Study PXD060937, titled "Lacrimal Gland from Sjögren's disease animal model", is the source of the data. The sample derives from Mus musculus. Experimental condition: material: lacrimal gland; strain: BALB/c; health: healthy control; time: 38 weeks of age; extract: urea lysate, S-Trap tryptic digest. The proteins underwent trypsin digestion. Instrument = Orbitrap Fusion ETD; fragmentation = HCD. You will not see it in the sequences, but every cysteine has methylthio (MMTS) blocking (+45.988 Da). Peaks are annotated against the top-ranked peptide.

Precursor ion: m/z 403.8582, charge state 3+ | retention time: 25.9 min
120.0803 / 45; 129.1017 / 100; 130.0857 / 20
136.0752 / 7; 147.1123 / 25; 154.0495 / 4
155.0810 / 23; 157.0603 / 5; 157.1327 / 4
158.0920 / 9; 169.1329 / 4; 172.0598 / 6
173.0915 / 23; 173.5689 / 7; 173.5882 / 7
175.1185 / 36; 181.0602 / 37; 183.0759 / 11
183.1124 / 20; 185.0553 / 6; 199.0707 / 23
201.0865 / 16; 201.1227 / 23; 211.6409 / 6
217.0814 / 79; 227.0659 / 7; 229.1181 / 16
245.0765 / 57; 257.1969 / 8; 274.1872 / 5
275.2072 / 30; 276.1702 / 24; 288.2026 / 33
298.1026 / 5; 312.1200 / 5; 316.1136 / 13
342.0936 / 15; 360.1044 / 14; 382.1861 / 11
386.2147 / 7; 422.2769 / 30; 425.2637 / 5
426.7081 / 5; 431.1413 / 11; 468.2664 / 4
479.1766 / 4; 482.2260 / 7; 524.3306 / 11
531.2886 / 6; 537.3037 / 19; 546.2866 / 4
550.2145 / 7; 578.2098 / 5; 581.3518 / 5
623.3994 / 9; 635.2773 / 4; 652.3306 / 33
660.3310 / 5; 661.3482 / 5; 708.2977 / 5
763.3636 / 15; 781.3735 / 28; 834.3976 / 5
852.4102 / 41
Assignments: 147.11 [y1 +K] | 275.21 [y2 +K] | 422.28 [y3 +F] | 211.64 [y3^2] | 537.30 [y4 +D] | 652.33 [y5 +D] | 781.37 [y6 +E] | 852.41 [y7 +A] | 426.71 [y7^2] | 229.12 [b2 +LD] | 129.10 [y1-18] | 130.09 [y1-17] | 257.20 [y2-18] | 763.36 [y6-18] | 382.19 [y6-18^2] | 834.40 [y7-18] | 482.23 [y8-18^2] | 201.12 [a2] | 298.10 [internal-DEA-18] | 316.11 [internal-DEA] | 342.09 [internal-EDD-18] | 360.10 [internal-EDD] | 431.14 [internal-AEDD] | 120.08 [imm. F]
Peptide call: LDEAEDDFKK [99%]
Modifications: none | Calculated monoisotopic mass: 1208.5561 Da | Precursor mass error: -2.7 ppm | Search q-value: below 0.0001 | Protein match: DnaJ homolog subfamily C member 3 (Dnajc3, Q91YW3) | Residues: 121-130 | Protein's organism: Mus musculus | Residues whose order the peaks leave open: L1-D2